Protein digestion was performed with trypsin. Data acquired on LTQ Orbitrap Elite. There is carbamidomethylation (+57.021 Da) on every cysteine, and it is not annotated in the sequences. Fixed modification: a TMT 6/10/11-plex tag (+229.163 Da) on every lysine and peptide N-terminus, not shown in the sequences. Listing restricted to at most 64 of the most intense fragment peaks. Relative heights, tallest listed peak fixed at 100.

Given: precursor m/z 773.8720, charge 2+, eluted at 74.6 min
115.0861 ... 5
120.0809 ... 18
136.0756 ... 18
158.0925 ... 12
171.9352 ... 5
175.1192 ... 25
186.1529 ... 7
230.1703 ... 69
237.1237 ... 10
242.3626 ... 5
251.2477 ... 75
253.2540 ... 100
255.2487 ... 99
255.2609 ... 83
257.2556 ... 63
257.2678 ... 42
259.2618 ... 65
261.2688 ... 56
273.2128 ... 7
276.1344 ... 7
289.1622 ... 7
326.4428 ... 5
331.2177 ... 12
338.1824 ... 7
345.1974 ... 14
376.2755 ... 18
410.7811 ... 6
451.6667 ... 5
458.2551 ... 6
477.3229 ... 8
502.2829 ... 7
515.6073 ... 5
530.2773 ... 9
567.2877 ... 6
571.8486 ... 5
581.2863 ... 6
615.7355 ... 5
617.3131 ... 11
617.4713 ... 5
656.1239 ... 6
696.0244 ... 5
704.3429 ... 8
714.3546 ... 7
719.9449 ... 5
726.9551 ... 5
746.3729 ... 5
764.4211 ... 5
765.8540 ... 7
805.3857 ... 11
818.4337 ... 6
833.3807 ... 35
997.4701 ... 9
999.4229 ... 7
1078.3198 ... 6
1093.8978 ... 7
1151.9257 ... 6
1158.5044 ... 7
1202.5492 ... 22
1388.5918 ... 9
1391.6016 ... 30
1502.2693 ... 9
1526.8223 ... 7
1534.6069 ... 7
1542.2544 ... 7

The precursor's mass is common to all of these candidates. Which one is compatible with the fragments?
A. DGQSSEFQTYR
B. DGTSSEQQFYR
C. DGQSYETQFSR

The answer is DGQSSEFQTYR, option A. Compare the matched b and y ions: 10 for A, 4 for B and 5 for C.

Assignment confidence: very high
Labelled peaks:
175.1192: y(1)
338.1824: y(2)
567.2877: y(4)
714.3546: y(5)
1202.5492: y(10)
345.1974: b(1)
530.2773: b(3)
617.3131: b(4)
704.3429: b(5)
833.3807: b(6)
158.0925: y(1)-NH3
502.2829: a(3)
805.3857: a(6)
120.0809: Imm-F
136.0756: Imm-Y
230.1703: intact tag